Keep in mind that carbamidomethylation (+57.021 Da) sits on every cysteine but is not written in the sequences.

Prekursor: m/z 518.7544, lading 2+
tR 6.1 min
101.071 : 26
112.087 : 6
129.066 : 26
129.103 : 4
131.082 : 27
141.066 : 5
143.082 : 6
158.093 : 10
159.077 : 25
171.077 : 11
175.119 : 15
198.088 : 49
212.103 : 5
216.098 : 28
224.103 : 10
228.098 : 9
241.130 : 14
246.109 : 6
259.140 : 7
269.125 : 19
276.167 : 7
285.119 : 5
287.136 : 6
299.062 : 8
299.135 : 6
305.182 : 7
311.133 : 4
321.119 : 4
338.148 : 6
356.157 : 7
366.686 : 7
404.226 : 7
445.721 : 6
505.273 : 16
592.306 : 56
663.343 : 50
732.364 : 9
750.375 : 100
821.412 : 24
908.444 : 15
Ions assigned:
101.071,a2
112.087,immonium R-NH3
129.066,b2
131.082,internal-AS-CO
141.066,internal-AS-H2O
158.093,y1-NH3
159.077,internal-AS
175.119,y1
198.088,b3-H2O
216.098,b3
228.098,internal-SAS-H2O
246.109,internal-SAS
259.140,y2-NH3
269.125,b4-H2O
276.167,y2
287.136,b4
356.157,b5-H2O
366.686,y7-H2O++
404.226,y3
445.721,y9-H2O++
505.273,y4
592.306,y5
663.343,y6
732.364,y7-H2O
750.375,y7
821.412,y8
908.444,y9
Best match: GASASASTQTR (99%)
Mods: none
Molecular formula: C39H69N15O18
Backbone bonds with an ion: 9 of 10
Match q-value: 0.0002
Source protein: Uncharacterized protein (D9Q98_005323, A0A9D4TLV4)
Protein positions: 467-477
Observed mass: 1035.494 Da
Order taken from the database: G1-A2

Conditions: Sample species: Chlorella vulgaris. Conditions of this sample: material: whole cells; treatment: spark discharge; extract: pellet; time: directly processed. enzyme=trypsin. Acquired on Q Exactive with HCD.